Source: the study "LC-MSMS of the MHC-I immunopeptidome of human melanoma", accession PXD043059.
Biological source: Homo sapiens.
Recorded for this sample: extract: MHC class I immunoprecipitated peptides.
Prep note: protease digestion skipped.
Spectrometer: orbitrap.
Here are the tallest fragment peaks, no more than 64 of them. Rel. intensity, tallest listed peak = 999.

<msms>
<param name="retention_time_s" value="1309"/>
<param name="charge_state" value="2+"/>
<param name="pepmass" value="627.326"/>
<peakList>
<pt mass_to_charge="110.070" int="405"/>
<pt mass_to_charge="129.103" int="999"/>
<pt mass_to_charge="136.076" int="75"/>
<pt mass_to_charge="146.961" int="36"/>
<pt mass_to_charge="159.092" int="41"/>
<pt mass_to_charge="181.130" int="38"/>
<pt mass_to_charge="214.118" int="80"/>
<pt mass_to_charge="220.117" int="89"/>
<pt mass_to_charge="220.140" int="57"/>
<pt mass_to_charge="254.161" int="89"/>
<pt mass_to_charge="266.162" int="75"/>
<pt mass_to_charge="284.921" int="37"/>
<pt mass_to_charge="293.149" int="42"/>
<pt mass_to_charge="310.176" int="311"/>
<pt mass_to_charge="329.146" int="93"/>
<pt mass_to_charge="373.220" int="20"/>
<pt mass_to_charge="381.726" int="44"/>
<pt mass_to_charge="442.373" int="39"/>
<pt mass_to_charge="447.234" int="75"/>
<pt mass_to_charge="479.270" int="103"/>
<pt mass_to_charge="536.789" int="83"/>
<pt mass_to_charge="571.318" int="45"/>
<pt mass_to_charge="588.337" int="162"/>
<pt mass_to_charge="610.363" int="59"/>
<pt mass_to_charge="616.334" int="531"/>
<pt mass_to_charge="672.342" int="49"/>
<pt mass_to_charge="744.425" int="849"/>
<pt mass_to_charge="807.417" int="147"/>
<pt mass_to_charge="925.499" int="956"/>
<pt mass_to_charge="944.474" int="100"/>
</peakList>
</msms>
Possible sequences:
1. VNDPRPQHKY, 0.99
Chemical formula: C55H84N18O16; Theoretical neutral mass: 1252.6313 Da; Intensity explained: 71%; Backbone bonds with an ion: 6 of 9; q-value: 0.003; Residues the ladder does not order: V1-N2, P4-R5, P6-Q7
Peak identities:
110.070,imm(H)
136.076,imm(Y)
214.118,b2
254.161,internal PR
266.162,internal HK
293.149,y2-NH3
310.176,y2
329.146,b3
447.234,y3
479.270,internal PRPQ
536.789,b9^2
616.334,internal PRPQH
672.342,y5
744.425,internal PRPQHK
807.417,b7
925.499,y7
944.474,b8